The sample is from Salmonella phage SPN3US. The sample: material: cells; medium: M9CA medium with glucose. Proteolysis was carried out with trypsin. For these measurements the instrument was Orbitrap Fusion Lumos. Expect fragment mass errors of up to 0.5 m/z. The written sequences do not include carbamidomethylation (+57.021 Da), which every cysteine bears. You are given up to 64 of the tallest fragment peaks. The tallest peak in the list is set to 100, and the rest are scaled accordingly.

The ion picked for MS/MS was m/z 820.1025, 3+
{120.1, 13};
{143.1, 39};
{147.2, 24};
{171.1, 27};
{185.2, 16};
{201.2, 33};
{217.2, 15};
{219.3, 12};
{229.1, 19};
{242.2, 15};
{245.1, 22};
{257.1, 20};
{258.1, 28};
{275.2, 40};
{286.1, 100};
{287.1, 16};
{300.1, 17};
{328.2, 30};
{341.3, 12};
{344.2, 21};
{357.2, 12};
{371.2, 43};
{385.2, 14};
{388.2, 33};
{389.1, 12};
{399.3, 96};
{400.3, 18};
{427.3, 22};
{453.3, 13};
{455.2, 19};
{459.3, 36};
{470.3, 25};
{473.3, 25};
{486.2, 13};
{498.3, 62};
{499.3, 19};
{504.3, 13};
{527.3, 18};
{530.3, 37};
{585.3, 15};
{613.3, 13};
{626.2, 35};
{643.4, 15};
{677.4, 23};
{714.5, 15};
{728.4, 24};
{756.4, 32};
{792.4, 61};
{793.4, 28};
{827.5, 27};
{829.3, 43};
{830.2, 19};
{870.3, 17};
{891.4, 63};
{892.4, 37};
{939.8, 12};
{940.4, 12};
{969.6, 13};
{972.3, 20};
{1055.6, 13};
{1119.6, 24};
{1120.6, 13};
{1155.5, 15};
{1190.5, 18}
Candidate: AVDLVQPFVEGLADIVDM(ox)AAIQK 99%
Monoisotopic mass: 2457.2825 Da
Precursor mass error: +1.3 ppm
Intensity explained: 59%
Bonds covered: 16 of 22
Neutral mass: 2457.286 Da
Order taken from the database: A1-V2, Q6-F8, E10-G11, D14-V16
Matched peaks: {"immonium F": 120.1, "a_2": 143.1, "y_1": 147.2, "b_2": 171.1, "y_2-H2O": 257.1, "a_3 or y_2-NH3": 258.1, "y_2": 275.2, "b_3": 286.1, "y_3-NH3 or a_4": 371.2, "y_3": 388.2, "y_3 13C": 389.1, "b_4": 399.3, "b_4 13C": 400.3, "y_4": 459.3, "a_5": 470.3, "b_5": 498.3, "b_5 13C": 499.3, "y_5": 530.3, "b_6 or b_12-H2O(2+)": 626.2, "y_6": 677.4, "y_7": 792.4, "y_7 13C": 793.4, "b_8": 870.3, "y_8 or b_17(2+)": 891.4, "b_9": 969.6, "y_10": 1119.6, "y_10 13C": 1120.6, "b_11": 1155.5, "y_11": 1190.5}